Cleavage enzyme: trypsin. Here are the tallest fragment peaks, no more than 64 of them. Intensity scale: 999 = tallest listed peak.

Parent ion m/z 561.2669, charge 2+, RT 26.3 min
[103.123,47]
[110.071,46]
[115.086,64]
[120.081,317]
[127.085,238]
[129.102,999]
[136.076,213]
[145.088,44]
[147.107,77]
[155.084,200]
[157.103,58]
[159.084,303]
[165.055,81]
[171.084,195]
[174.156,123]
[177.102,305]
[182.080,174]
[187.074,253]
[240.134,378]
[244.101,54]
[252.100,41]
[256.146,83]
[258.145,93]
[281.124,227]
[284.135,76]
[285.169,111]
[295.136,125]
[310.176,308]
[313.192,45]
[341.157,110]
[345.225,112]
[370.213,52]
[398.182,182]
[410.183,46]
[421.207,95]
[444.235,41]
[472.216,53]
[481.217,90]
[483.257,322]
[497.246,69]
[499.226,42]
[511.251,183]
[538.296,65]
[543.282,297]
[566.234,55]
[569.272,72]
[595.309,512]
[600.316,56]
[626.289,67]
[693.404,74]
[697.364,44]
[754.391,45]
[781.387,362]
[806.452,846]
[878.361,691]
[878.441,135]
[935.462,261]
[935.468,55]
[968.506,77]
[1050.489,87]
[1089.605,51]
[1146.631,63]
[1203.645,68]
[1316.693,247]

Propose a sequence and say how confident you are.
ADGPWGVEKY
Confidence: 0.99
Other possibilities: none in contention

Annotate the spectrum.
immonium Y 136.076, y1 182.080, b2 187.074, y2 310.176, GPWG internal 398.182, y3-H2O 421.207, WGVE internal 472.216, b6-H2O 566.234, PWGVE internal 569.272, y5 595.309, PWGVEK internal 697.364, y6 781.387, y7 878.441, y8 935.462, y9 1050.489

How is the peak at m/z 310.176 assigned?
It is y2 at m/z 310.176: the last 2 residues (KY), charge 1+.

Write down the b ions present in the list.
b2.